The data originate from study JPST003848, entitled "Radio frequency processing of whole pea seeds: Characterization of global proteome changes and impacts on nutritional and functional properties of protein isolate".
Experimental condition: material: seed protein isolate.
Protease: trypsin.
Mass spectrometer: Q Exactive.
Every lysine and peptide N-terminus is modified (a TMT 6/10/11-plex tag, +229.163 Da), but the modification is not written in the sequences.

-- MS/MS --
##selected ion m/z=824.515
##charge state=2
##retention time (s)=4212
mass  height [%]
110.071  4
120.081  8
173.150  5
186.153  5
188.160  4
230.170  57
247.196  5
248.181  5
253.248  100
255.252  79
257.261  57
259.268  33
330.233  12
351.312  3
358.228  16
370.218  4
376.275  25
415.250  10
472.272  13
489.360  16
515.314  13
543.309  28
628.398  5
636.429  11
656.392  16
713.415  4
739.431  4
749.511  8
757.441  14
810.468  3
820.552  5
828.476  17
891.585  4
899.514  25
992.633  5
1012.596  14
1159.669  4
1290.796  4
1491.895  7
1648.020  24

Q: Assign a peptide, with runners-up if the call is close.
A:
1. QGGAITAALFLK (confidence 0.99)

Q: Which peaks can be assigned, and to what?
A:
cleaved tag: 230.17
b(4)+: 543.31
b(8)+: 899.51
y(1)+: 376.28
prec+: 1648.02
b(7)+: 828.48
b(5)+: 656.39
b(1)+: 358.23
y(2)+: 489.36
b(6)+: 757.44
b(9)+: 1012.60
b(3)+: 472.27
a(4)+: 515.31
a(1)+: 330.23
y(3)+: 636.43
b(2)+: 415.25
y(4)+: 749.51
imm(F): 120.08
a(5)+: 628.40
y(7)+: 992.63
y(5)+: 820.55
b(10)+: 1159.67
b(6)-H2O+: 739.43
y(6)+: 891.59
y(11)+: 1290.80
b(7)-H2O+: 810.47

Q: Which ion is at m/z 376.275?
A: m/z 376.275: y(1)+, the last residue (K), charge 1+.

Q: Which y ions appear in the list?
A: y1, y2, y3, y4, y5, y6, y7 and y11.